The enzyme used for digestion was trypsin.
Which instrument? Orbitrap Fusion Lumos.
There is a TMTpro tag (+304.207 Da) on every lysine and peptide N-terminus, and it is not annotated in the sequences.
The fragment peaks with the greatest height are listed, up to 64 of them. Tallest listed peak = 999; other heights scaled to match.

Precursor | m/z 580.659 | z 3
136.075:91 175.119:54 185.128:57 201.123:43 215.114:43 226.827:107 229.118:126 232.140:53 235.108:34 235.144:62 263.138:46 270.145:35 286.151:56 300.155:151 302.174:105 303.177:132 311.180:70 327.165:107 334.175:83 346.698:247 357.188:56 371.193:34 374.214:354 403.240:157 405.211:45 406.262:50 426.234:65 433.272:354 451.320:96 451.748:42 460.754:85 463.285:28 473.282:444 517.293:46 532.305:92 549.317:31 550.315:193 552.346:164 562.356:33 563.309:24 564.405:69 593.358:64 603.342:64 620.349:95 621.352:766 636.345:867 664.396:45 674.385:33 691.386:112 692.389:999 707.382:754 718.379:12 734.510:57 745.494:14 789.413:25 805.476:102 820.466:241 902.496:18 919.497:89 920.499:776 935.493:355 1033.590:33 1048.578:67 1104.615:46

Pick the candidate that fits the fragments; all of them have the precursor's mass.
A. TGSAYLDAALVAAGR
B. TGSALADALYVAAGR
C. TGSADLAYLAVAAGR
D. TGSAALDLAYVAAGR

D; TGSAALDLAYVAAGR. Matches (b and y ions) = 9 for A, 15 for B, 11 for C and 19 for D.

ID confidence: 99%
Peak labels:
136.075	Y immonium
175.119	y1
185.128	internal AL
201.123	internal LD-CO
215.114	y2-NH3
229.118	internal LD
232.140	y2
235.108	internal AY
235.144	internal YV-CO
263.138	internal YV
286.151	y3-NH3
300.155	internal ALD
303.177	y3
334.175	internal AYV
357.188	y4-NH3
371.193	internal AALD
374.214	y4
405.211	internal AYVA
406.262	b1
463.285	b2
473.282	y5
532.305	b3-H2O
550.315	b3
593.358	a4
603.342	b4-H2O
621.352	b4
636.345	y6
664.396	a5
674.385	b5-H2O
692.389	b5
707.382	y7
805.476	b6
820.466	y8
902.496	b7-H2O
920.499	b7
935.493	y9
1033.590	b8
1048.578	y10
1104.615	b9